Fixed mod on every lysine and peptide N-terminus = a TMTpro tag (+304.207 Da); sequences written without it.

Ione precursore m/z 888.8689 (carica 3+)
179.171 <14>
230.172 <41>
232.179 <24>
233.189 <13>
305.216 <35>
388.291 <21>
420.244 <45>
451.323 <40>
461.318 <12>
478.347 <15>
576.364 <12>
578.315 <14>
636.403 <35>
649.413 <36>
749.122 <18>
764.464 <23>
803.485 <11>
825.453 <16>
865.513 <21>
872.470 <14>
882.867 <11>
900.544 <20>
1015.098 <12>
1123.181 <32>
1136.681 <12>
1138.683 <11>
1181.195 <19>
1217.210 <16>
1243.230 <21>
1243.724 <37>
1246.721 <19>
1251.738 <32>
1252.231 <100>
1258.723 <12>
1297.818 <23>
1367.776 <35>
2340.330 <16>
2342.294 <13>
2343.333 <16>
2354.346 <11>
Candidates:
- DGTLKEDKTQGQK [99%]
Modified residues: only the fixed ones
Chemical formula: C91[13C]28H202N22[15N]8O36
Calculated mass: 2663.5600 Da
Error: +9.3 ppm
Intensity explained: 43%
Bonds covered: 7 of 12
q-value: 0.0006
Measured neutral mass: 2663.585 Da
Order taken from the database: G2-T3, L4-D7, G11-Q12
Ion assignments:
mz,ion
305.216,intact tag
420.244,b1
451.323,y1
578.315,b3
636.403,y3
649.413,y6 2+
749.122,y12 3+
764.464,y4
865.513,y5
882.867,precursor-H2O 3+
900.544,b8 2+
1015.098,b10 2+
1123.181,y12 2+
1297.818,y6
1367.776,b7

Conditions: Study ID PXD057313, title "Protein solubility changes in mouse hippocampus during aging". Species of origin: Mus musculus. Sample conditions: run type: fraction series; material: hippocampus; fraction: 1. The peptides come from proteins digested with trypsin. These are HCD spectra acquired on Orbitrap Exploris 480.